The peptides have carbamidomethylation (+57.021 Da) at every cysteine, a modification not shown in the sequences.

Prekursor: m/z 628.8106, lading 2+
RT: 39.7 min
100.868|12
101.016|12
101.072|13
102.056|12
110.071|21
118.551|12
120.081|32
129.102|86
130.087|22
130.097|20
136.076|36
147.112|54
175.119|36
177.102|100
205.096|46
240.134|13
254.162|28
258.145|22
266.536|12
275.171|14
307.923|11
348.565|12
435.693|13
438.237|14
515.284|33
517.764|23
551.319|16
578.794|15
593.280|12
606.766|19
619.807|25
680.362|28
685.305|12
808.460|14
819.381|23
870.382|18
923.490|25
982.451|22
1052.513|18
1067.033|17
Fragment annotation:
101.072	imm. Q
102.056	imm. E
120.081	imm. F
129.102	y1-H2O
130.087	y1-NH3
136.076	imm. Y
147.112	y1
177.102	a2
205.096	b2
258.145	y2-NH3
275.171	y2
438.237	y3
517.764	y8-H2O²⁺
551.319	y4
619.807	precursor-H2O²⁺
680.362	y5
808.460	y6
819.381	b7
923.490	y7
982.451	b8
1052.513	y8
Assignment: GFEDKELYQK - confident
Modifications: none
Formula: C57H85N13O19
Share of listed intensity explained: 66%
Bonds covered: 8 of 9
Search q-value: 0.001
Termini: one end was not made by the enzyme
Residues the ladder does not order: G1-F2

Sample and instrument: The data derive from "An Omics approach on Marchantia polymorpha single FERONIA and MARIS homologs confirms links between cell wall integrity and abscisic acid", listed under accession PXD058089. Biological source: Marchantia polymorpha. Sample details: run type: fraction series; material: thallus with rhizoids; pooled conditions: Tak-1, Tak-2, Mpfer-1, Mpmri-1; extract: strong cation exchange fractionation; fraction: SCX fraction 8. Digest: trypsin. Run on Q Exactive Plus, fragmented with HCD.